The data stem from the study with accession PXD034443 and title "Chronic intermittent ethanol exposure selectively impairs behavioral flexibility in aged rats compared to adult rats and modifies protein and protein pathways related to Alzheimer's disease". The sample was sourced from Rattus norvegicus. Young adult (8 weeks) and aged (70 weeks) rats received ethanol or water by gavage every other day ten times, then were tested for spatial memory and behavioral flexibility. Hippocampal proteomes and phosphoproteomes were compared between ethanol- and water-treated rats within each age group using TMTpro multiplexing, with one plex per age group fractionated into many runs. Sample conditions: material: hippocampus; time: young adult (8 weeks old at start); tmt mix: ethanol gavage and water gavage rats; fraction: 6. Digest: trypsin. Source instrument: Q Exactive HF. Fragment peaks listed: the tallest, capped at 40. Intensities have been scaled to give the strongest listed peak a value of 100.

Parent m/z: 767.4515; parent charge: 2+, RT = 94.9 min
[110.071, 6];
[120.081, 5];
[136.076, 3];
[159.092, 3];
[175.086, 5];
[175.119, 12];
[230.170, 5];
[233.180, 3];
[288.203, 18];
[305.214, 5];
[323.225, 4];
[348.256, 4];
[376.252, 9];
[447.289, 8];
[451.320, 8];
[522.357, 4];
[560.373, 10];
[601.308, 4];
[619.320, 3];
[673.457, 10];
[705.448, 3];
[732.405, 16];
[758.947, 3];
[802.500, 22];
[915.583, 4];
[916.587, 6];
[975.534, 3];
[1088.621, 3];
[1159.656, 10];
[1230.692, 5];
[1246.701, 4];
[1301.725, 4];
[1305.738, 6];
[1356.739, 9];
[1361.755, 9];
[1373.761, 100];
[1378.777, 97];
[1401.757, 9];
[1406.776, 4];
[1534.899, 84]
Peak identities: 175.119: y1 +R, 288.203: y2 +L, 619.320: y4 +W[Oxidation]E, 732.405: y5 +L, 376.252: b1 +[TMTpro]-A, 447.289: b2 +A, 560.373: b3 +L, 673.457: b4 +L, 802.500: b5 +E, 915.583: b6 +L, 1246.701: b8 +W[Oxidation]E, 601.308: y4-H2O, 348.256: a1, 159.092: immonium W, 305.214: whole tag
First choice: [TMTpro]-AALLELW[Oxidation]ELR
Certainty: 75%
Other possibilities: other 25%
Measured neutral mass: 1532.888 Da